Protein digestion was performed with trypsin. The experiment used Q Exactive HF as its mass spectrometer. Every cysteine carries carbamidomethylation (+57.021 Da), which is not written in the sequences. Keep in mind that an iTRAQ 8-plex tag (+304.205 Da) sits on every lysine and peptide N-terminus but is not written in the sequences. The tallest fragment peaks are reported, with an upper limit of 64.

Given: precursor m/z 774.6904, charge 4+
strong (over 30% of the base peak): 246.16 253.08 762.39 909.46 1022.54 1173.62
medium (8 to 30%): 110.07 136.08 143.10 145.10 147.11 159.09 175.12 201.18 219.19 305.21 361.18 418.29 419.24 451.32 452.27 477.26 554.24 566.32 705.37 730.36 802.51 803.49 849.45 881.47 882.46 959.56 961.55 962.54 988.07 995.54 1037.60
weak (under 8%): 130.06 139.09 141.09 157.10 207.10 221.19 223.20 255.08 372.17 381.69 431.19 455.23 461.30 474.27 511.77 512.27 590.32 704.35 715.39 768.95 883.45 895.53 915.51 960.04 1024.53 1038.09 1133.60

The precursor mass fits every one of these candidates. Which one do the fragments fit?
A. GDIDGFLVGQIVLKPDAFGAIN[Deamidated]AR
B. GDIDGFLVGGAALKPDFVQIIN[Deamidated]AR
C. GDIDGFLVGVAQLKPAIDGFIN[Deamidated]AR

It's B: GDIDGFLVGGAALKPDFVQIIN[Deamidated]AR. Matched fragment ions of the b and y series: 13 for A, 15 for B and 12 for C.

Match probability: 0.99
Assigned peaks: 157.10 VG internal, 175.12 y_1+, 246.16 y_2+, 361.18 y_3+, 474.27 y_4+, 477.26 b_2+, 705.37 b_4+, 762.39 b_5+, 881.47 a_6+, 895.53 y_13++, 909.46 b_6+, 959.56 y_15++, 961.55 y_8+, 962.54 y_8+ iso1, 988.07 y_16++, 1022.54 b_7+, 1037.60 y_17++, 1173.62 y_10+